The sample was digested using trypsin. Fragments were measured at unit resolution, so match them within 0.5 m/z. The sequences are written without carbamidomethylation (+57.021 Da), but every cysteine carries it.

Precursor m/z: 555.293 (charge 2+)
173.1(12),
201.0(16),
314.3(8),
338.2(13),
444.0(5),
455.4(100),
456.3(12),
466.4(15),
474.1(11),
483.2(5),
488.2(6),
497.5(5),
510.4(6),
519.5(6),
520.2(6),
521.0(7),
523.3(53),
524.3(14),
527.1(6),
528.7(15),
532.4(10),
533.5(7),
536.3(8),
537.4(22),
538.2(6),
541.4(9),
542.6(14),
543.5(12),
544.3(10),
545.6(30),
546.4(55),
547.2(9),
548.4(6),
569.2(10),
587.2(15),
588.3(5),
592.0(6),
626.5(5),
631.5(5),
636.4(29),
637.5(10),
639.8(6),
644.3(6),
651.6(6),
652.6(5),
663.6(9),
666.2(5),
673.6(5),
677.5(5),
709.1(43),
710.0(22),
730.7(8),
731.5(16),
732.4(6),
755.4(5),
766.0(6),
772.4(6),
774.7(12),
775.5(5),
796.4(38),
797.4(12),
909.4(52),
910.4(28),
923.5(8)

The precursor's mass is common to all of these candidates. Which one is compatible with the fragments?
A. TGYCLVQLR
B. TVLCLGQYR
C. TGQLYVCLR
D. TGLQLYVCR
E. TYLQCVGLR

B
Match counts for b and y ions: 1 for A, 13 for B, 2 for C, 2 for D and 3 for E.

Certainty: 99%
Ion assignments:
y7^2+ 455.4
precursor-H2O^2+ 546.4
y4 523.3
y7 909.4
y6 796.4
y5 636.4
y7 M+1 910.4
b2 201.0
y3 466.4
b5 587.2
y4 M+1 524.3
y2 338.2
y6 M+1 797.4
a2 173.1
b4 474.1
b5-H2O 569.2
y5 M+1 637.5
b3 314.3
b7 772.4
b6 644.3
b5 M+1 588.3
b6-H2O 626.5
b7-NH3 755.4